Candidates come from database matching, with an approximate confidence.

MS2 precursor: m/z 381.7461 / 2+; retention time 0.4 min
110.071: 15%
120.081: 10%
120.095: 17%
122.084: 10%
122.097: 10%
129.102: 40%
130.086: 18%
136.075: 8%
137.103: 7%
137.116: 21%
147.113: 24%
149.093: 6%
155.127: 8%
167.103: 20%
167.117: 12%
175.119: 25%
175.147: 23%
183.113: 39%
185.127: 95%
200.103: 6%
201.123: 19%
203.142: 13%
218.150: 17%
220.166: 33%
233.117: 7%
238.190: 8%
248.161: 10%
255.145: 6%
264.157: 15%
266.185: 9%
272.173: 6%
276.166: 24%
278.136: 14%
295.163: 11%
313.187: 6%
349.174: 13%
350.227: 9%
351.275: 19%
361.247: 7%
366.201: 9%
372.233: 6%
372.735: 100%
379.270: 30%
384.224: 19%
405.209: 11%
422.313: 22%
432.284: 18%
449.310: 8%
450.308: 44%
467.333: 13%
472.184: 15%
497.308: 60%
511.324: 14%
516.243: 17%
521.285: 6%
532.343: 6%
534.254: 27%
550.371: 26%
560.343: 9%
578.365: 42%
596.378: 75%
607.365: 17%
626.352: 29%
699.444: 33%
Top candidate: R(+10)VIAGAR(+10) (0.99)
Modified residues: a heavy SILAC label on R1 and a heavy SILAC label on R7
Elemental formula: C19[13C]12H59N5[15N]8O8
Calculated monoisotopic mass: 761.4775 Da
Cleavages seen: 5 of 6
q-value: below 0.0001
From protein: Isoform Delta of Stromal cell-derived factor 1 (CXCL12, P48061-4)
Residues: 99-105
Neutral mass: 761.478 Da
What each peak is:
- 185.127: y1+
- 596.378: y6+
- 497.308: y5+
- 450.308: b4+
- 578.365: b6+
- 379.270: b3+
- 550.371: a6+
- 422.313: a4+
- 384.224: y4+
- 351.275: a3+
- 167.117: y1-H2O+
- 266.185: b2+
- 238.190: a2+
- 200.103: AGA internal
- 313.187: y3+

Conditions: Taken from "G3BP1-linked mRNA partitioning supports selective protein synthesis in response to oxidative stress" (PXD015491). The sample material stems from Homo sapiens. The sample: strain: PC-3; material: cells; extract: streptavidin pull-down of APEX-biotinylated proteins; silac mix: light empty-vector APEX control and heavy APEX-G3BP1. Digestion enzyme: trypsin. Instrument: Orbitrap Fusion Lumos (fragmentation by HCD).